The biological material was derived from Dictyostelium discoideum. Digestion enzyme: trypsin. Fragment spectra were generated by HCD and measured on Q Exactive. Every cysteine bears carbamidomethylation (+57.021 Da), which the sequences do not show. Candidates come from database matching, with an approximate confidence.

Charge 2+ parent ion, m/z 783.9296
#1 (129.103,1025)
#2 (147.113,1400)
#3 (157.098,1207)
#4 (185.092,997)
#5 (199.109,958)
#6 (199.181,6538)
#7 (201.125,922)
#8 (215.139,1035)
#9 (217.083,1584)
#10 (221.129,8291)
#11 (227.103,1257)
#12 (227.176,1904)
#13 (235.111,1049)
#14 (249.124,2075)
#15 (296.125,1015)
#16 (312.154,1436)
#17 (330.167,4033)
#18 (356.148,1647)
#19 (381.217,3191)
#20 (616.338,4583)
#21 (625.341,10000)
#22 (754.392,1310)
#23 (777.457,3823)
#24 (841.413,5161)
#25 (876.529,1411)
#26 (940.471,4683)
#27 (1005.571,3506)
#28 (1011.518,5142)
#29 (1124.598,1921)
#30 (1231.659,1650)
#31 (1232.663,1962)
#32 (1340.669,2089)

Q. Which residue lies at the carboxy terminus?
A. Lysine, symbol K.

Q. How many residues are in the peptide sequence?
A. 14 residues in total.

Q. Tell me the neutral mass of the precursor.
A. With 1.00728 as the proton mass, (m/z − 1.00728) × 2 = 1565.845 Da.

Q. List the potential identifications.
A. ILSELAVSEPFSFK
Assignment confidence: very high

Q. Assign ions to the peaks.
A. 129.103 = y1-H2O | 147.113 = y1 | 199.109 = int. EP-CO | 199.181 = a2 | 201.125 = int. LS | 217.083 = int. SE | 227.103 = int. EP | 227.176 = b2 | 235.111 = int. FS | 312.154 = int. LSE-H2O | 330.167 = int. LSE | 381.217 = y3 | 625.341 = y5 | 754.392 = y6 | 841.413 = y7 | 940.471 = y8 | 1011.518 = y9 | 1124.598 = y10 | 1340.669 = y12
Further peaks fit a co-eluting peptide: TFSPEEVSSMVLLK [z=2] - 249.124 = b2 | 777.457 = y7 | 876.529 = y8 | 1005.571 = y9 | 1231.659 = y11